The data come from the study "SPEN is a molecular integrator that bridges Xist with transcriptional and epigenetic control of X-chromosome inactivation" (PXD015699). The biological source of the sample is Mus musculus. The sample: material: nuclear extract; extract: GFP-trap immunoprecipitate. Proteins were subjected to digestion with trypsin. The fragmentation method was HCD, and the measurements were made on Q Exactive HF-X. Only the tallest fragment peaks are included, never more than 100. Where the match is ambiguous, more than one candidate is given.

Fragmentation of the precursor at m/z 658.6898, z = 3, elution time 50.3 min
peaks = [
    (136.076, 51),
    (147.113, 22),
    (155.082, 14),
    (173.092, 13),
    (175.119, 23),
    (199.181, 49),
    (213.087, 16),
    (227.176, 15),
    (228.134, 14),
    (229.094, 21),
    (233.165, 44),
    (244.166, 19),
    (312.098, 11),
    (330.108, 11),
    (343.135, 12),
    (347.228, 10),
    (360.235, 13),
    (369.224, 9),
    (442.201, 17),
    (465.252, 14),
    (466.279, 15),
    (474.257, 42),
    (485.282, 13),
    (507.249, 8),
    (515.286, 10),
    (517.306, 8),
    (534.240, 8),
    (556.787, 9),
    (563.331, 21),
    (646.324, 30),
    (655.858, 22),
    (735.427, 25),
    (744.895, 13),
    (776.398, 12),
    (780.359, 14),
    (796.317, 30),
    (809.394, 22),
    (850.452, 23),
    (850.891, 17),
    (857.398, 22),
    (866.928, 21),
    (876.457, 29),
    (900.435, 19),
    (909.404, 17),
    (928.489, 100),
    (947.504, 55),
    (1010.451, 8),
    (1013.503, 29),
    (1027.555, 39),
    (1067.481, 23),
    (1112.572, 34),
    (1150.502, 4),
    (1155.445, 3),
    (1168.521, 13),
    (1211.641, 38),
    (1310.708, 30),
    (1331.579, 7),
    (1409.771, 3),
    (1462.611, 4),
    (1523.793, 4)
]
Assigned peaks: y1 (147.113); a2 (233.165); y3 (347.228); y9-H2O^2 (465.252); y9^2 (474.257); y7 (735.427); y8 (850.452); b8 (928.489); y9 (947.504); b9 (1027.555)
Potential peptides: {"FLTRPSPEVPDTSTVTVK": 0.90}
Modifications: none
Formula: C88H144N22O29
Theoretical neutral mass: 1973.0470 Da
Precursor mass error: +0.3 ppm
Bonds covered: 6 of 17
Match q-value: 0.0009
Organism: Mus musculus
Stretches of unproven order: F1-E8, T12-V15, T16-V17